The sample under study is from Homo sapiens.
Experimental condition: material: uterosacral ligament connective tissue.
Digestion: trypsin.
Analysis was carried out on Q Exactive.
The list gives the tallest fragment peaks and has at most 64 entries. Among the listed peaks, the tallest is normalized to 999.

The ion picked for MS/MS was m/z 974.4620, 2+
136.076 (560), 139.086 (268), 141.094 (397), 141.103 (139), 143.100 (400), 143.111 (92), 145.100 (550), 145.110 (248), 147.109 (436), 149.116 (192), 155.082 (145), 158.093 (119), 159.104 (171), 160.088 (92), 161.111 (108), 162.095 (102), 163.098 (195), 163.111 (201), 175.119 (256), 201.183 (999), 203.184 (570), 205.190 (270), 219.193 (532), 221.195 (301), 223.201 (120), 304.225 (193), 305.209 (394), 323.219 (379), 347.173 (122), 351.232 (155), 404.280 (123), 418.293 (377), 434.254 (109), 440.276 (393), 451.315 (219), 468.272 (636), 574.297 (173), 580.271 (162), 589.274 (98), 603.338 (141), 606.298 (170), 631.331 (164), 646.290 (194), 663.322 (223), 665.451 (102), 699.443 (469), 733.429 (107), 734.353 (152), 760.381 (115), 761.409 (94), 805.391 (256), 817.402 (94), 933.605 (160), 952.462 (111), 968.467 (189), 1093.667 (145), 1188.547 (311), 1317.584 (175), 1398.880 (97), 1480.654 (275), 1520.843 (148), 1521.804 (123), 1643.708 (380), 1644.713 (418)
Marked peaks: b1+ at 468.272, imm(Y) at 136.076, a1+ at 440.276, y12+ at 1188.547, y14+ at 1480.654, y1+ at 175.119, y9+ at 805.391, y7+ at 663.322, y7-NH3+ at 646.290, y10+ at 968.467, y13+ at 1317.584, y6+ at 606.298, b2+ at 631.331, y8+ at 734.353, a2+ at 603.338, y1-NH3+ at 158.093, b3+ at 760.381, y6-NH3+ at 589.274, b4+ at 817.402
Assignment: [iTRAQ8plex]-YYEGYYAAGPGYGGR - 0.99
Molecular formula: C84[13C]7H122N21[15N]O26 | Monoisotopic mass: 1946.9106 Da | Precursor mass error: -0.6 ppm | Cleavages seen: 10 of 14 | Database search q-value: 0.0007 | Protein match: Lipoma-preferred partner (LPP, Q93052) | Protein positions: 296-310 | Order taken from the database: P10-G14